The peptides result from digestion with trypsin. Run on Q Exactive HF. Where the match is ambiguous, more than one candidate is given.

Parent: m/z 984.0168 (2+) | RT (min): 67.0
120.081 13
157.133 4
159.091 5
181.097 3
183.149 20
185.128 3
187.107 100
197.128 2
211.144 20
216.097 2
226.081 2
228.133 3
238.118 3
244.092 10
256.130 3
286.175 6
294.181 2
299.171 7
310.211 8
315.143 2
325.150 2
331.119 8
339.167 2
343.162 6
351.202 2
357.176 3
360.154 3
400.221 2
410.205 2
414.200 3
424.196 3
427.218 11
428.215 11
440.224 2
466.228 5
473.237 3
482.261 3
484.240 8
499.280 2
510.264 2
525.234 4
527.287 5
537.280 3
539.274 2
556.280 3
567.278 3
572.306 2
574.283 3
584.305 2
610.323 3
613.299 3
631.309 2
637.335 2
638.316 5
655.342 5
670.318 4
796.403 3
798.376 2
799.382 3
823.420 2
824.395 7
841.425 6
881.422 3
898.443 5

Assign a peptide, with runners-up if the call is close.
ALNEVGAWGPTIDFPIVPA 0.99

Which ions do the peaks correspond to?
187.107 y2
286.175 y3
185.128 b2
299.171 b3
428.215 b4
527.287 b5
584.305 b6
655.342 b7
841.425 b8
898.443 b9
410.205 b4-H2O
510.264 b5-NH3
567.278 b6-NH3
637.335 b7-H2O
638.316 b7-NH3
823.420 b8-H2O
824.395 b8-NH3
881.422 b9-NH3
157.133 a2
400.221 a4
183.149 int. PI-CO
197.128 int. VP
211.144 int. PI
216.097 int. NE-CO
226.081 int. NE-H2O
228.133 int. LN
238.118 int. GPT-H2O
244.092 int. NE
256.130 int. GPT
310.211 int. PIV
315.143 int. GAW
325.150 int. NEV-H2O
339.167 int. LNE-H2O
343.162 int. NEV
357.176 int. LNE
360.154 int. DFP
427.218 int. PTID
473.237 int. IDFP
120.081 Imm-F
159.091 Imm-W

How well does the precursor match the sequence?
The theoretical value, m/z 984.0173, yields a relative error of -0.5 ppm.

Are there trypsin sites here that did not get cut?
The peptide contains none.

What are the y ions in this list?
y2 and y3.